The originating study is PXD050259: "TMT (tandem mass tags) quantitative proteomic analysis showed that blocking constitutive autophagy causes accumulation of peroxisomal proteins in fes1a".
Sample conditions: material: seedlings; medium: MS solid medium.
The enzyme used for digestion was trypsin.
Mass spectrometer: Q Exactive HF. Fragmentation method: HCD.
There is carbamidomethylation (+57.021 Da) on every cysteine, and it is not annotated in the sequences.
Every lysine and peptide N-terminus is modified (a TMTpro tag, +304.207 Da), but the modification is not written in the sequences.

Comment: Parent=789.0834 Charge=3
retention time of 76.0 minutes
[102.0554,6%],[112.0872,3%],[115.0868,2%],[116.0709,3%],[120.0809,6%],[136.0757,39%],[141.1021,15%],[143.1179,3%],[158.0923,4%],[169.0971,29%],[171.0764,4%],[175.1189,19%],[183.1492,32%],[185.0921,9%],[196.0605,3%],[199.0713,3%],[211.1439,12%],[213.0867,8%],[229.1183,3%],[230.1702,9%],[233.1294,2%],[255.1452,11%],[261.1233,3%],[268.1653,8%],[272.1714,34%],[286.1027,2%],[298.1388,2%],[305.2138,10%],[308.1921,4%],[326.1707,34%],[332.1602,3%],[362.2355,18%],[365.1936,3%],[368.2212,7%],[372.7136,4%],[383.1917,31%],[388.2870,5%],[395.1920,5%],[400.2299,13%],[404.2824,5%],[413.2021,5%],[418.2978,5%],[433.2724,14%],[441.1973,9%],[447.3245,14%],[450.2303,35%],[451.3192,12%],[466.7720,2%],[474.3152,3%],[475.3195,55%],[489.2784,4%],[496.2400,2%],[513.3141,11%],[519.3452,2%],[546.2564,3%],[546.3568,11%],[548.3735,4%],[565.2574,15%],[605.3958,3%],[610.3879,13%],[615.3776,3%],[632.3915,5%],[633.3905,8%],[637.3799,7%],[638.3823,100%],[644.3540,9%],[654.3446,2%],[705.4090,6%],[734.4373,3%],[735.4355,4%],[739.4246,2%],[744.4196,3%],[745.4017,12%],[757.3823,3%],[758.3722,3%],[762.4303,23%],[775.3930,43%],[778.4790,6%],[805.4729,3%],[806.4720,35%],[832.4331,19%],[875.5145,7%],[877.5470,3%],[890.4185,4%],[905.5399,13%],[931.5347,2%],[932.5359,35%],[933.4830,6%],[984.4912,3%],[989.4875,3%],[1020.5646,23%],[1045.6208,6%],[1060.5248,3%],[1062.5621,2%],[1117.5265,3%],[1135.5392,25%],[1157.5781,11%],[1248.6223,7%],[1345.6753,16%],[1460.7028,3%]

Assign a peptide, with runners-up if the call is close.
{"GIYPAVDPLDSTSTMLQPR": "very strong, 99%"}

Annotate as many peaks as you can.
638.3823: b3+
475.3195: b2+
136.0757: immonium Y
806.4720: b5+
272.1714: y2+
326.1707: int DPL
183.1492: int PL-CO
383.1917: int PAVD
169.0971: int PA
1135.5392: y10+
1020.5646: b7+
175.1189: y1+
832.4331: y7+
362.2355: b1+
1345.6753: y12+
141.1021: int PA-CO
447.3245: a2+
400.2299: y3+
905.5399: b6+
610.3879: a3+
745.4017: y6+
211.1439: int PL
255.1452: y2-NH3+
513.3141: y4+
305.2138: cleaved tag
185.0921: int DP-CO
644.3540: y5+
441.1973: int DPLD
213.0867: int DP
268.1653: int PAV
1248.6223: y11+
933.4830: y8+
778.4790: a5+
413.2021: int PLDS
158.0923: y1-NH3+
735.4355: b4+
229.1183: int LD
261.1233: int YP
332.1602: int YPA
877.5470: a6+
112.0872: immonium R-NH3
1117.5265: y10-H2O+
1460.7028: y13+
233.1294: int YP-CO

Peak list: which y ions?
y1, y2, y3, y4, y5, y6, y7, y8, y10, y11, y12 and y13.